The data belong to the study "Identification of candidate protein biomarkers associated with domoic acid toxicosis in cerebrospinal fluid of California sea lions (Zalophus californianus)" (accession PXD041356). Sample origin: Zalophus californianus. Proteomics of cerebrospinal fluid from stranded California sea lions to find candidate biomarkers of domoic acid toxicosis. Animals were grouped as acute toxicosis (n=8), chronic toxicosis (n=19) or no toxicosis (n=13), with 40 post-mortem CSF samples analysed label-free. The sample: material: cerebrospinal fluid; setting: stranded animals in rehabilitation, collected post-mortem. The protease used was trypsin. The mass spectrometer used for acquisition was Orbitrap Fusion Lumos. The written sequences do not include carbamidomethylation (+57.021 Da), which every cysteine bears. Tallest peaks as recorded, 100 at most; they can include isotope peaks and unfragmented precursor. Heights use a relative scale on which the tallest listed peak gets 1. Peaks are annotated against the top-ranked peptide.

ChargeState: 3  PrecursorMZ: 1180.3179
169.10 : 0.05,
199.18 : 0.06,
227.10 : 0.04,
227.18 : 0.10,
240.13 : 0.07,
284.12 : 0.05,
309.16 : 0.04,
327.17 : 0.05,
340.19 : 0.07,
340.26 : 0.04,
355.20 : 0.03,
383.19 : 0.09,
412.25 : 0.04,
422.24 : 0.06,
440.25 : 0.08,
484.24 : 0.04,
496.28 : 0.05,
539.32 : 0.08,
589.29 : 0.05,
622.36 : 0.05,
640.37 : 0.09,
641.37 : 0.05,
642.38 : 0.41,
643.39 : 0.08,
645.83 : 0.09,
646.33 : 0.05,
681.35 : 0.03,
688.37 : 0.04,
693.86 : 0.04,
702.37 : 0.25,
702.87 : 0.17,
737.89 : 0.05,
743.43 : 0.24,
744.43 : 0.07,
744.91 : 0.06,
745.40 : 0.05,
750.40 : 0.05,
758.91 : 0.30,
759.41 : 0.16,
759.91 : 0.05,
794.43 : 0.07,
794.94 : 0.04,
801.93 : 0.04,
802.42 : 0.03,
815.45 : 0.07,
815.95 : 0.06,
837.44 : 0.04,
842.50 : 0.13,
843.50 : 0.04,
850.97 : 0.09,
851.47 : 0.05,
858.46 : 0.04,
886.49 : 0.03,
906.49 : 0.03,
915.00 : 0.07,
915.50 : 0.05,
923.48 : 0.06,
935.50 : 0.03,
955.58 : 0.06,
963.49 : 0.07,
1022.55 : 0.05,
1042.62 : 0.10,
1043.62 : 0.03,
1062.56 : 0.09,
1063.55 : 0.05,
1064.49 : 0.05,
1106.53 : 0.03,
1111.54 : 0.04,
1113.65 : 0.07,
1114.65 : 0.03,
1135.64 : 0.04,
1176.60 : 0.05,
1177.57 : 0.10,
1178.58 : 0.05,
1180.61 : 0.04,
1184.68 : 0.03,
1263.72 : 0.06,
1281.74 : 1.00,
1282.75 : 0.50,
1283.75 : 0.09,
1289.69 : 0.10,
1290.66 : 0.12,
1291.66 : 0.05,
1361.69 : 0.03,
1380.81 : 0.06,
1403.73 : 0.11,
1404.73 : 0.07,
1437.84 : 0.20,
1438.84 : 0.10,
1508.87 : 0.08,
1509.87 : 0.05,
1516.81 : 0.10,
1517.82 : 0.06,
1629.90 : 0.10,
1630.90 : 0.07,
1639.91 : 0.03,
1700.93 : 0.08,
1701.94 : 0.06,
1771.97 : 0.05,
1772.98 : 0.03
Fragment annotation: y(6) = 642.38, y(7) = 743.43, y(8) = 842.50, y(9) = 955.58, y(10) = 1042.62, y(11) = 1113.65, y(12) = 1184.68, y(13) = 1281.74, y(14) = 1380.81, y(15) = 1437.84, y(16) = 1508.87, y(17) = 1639.91, b(2) = 227.18, b(3) = 340.26, b(9) = 963.49, b(10) = 1062.56, b(12) = 1176.60, b(13) = 1289.69, b(14) = 1403.73, b(14)^2+ = 702.37, b(15) = 1516.81, b(15)^2+ = 758.91, b(16) = 1629.90, b(16)^2+ = 815.45, b(17) = 1700.93, b(17)^2+ = 850.97, b(18) = 1771.97, b(18)^2+ = 886.49, b(19)^2+ = 915.00, y(13)-18 = 1263.72, b(14)-17^2+ = 693.86, b(15)-17^2+ = 750.40, b(19)-17^2+ = 906.49, a(2) = 199.18, a(9) = 935.50, internal PA = 169.10, internal PAA = 240.13, internal PAD = 284.12, internal PAAS = 327.17, internal PADV = 383.19, internal NLLA = 412.25, internal PAASL = 440.25, internal PADVI = 496.28, internal PAASLV = 539.32, y(6) isotope = 643.39, b(14)^2+ isotope = 702.87, y(7) isotope = 744.43, b(15)^2+ isotope = 759.41, b(15)^2+ 2nd isotope = 759.91, b(16)^2+ isotope = 815.95, y(8) isotope = 843.50, b(17)^2+ isotope = 851.47, b(19)^2+ isotope = 915.50, y(10) isotope = 1043.62, y(11) isotope = 1114.65, y(13) isotope = 1282.75, y(13) 2nd isotope = 1283.75, b(14) isotope = 1404.73, y(15) isotope = 1438.84, y(16) isotope = 1509.87, b(15) isotope = 1517.82, b(16) isotope = 1630.90, b(17) isotope = 1701.94, b(18) isotope = 1772.98
Leading candidate: LLLADENGHVGGINLLAAGAMAGVPAASLVTPADVIK (0.98)
Formula: C157H264N42O48S | Monoisotopic mass: 3537.9229 Da | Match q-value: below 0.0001 | Protein: Calcium-binding mitochondrial carrier protein Aralar1 isoform X1 (SLC25A12, A0A6J2CN88) | Protein's organism: Zalophus californianus | Order not shown by the fragments: A4-H9, P32-K37